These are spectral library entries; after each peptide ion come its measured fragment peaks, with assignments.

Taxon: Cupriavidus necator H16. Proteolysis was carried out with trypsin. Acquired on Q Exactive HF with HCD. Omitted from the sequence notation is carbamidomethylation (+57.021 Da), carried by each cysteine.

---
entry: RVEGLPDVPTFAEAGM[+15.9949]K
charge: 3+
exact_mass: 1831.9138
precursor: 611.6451
peaks:
  - mz: 129.102
    i: 3.3
    ann: "y1-18"
  - mz: 147.113
    i: 2.3
    ann: "y1"
  - mz: 157.134
    i: 4.0
  - mz: 171.113
    i: 8.7
    ann: "internal-GL"
  - mz: 181.097
    i: 4.3
    ann: "internal-PT-18"
  - mz: 185.128
    i: 5.4
  - mz: 185.165
    i: 3.2
  - mz: 199.108
    i: 10.2
    ann: "internal-PT"
  - mz: 209.656
    i: 3.1
  - mz: 213.087
    i: 15.8
    ann: "internal-PD"
  - mz: 213.160
    i: 2.4
  - mz: 215.139
    i: 2.2
  - mz: 284.161
    i: 3.1
  - mz: 287.171
    i: 1.8
    ann: "y3-64"
  - mz: 312.155
    i: 2.3
    ann: "internal-PDV"
  - mz: 314.171
    i: 3.7
  - mz: 328.166
    i: 2.7
  - mz: 351.170
    i: 2.9
    ann: "y3"
  - mz: 358.209
    i: 2.3
    ann: "y4-64"
  - mz: 385.217
    i: 1.9
    ann: "b3"
  - mz: 422.207
    i: 6.5
    ann: "y4"
  - mz: 439.250
    i: 2.6
  - mz: 442.240
    i: 2.9
    ann: "b4"
  - mz: 452.232
    i: 5.9
    ann: "y9-64(2+)"
  - mz: 466.197
    i: 1.8
  - mz: 475.226
    i: 2.5
    ann: "y9-18(2+)"
  - mz: 484.231
    i: 24.5
    ann: "y9(2+)"
  - mz: 487.251
    i: 2.1
    ann: "y5-64"
  - mz: 527.329
    i: 4.4
    ann: "a5"
  - mz: 551.250
    i: 5.3
    ann: "y5"
  - mz: 555.325
    i: 25.2
    ann: "b5"
  - mz: 558.288
    i: 4.5
    ann: "y6-64"
  - mz: 576.298
    i: 2.3
  - mz: 622.286
    i: 10.3
    ann: "y6"
  - mz: 626.361
    i: 2.1
  - mz: 640.294
    i: 4.1
  - mz: 682.839
    i: 2.6
  - mz: 684.301
    i: 2.5
  - mz: 695.418
    i: 2.2
  - mz: 696.836
    i: 5.4
  - mz: 705.357
    i: 9.0
    ann: "y7-64"
  - mz: 723.365
    i: 3.3
  - mz: 750.376
    i: 2.5
    ann: "b7-17"
  - mz: 753.380
    i: 2.1
  - mz: 767.404
    i: 100.0
    ann: "b7"
  - mz: 769.354
    i: 13.6
    ann: "y7"
  - mz: 770.429
    i: 2.9
  - mz: 794.405
    i: 4.7
  - mz: 806.400
    i: 5.9
    ann: "y8-64"
  - mz: 816.389
    i: 5.1
  - mz: 838.479
    i: 2.2
    ann: "a8"
  - mz: 866.473
    i: 41.6
    ann: "b8"
  - mz: 870.402
    i: 12.2
    ann: "y8"
  - mz: 880.387
    i: 8.6
  - mz: 883.496
    i: 2.3
  - mz: 885.445
    i: 3.2
  - mz: 903.457
    i: 13.8
    ann: "y9-64"
  - mz: 907.491
    i: 2.0
  - mz: 949.444
    i: 5.8
    ann: "y9-18"
  - mz: 967.454
    i: 21.2
    ann: "y9"
  - mz: 997.511
    i: 2.0
  - mz: 1012.542
    i: 4.8
  - mz: 1037.560
    i: 2.4
  - mz: 1046.564
    i: 2.3
    ann: "b10-18"
Posterior probability: 99%